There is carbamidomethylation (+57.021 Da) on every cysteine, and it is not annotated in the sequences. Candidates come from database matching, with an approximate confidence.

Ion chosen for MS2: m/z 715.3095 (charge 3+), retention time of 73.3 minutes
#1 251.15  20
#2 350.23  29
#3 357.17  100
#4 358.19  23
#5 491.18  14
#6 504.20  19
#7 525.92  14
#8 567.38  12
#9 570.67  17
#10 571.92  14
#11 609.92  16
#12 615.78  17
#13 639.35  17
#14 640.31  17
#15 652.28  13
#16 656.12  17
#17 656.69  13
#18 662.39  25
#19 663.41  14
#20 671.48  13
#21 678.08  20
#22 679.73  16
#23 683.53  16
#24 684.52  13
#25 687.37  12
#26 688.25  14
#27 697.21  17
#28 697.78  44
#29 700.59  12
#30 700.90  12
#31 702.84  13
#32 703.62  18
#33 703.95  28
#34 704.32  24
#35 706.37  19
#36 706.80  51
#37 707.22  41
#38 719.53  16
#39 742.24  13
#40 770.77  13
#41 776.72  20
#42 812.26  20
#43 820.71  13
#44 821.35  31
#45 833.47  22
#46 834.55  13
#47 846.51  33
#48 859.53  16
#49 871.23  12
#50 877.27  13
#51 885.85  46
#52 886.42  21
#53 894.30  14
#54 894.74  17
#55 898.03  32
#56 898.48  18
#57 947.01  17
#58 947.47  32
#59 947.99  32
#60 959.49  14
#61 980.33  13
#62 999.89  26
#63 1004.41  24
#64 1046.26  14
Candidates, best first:
1. CVHELSYDCM[+15.9949]NGGTFPLK [99%]
PTMs: oxidation on M10; Formula: C91H138N24O30S3; Monoisotopic mass: 2142.9173 Da; Matched intensity: 27%; Cleavages seen: 9 of 17; Source protein: Uncharacterized protein (AB1Y20_020492, A0AB34JZH5); Species: Prymnesium parvum; Order taken from the database: C1-L5, S6-D8, C9-M10, P16-L17
Explained peaks:
y3	357.17
y3 isotope	358.19
y4	504.20
y10++	570.67
b5	639.35
y6	662.39
y6 isotope	663.41
y7	719.53
b12++	742.24
b13++	770.77
b14++	820.71
y8	833.47
y8 isotope	834.55
b15++	894.30
b17++	999.89
b8	1004.41

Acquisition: The biological material was derived from Prymnesium parvum. enzyme=trypsin. MS2 spectra: CID, acquired on Orbitrap Fusion. The fragment scans are low resolution (about ±0.5 m/z).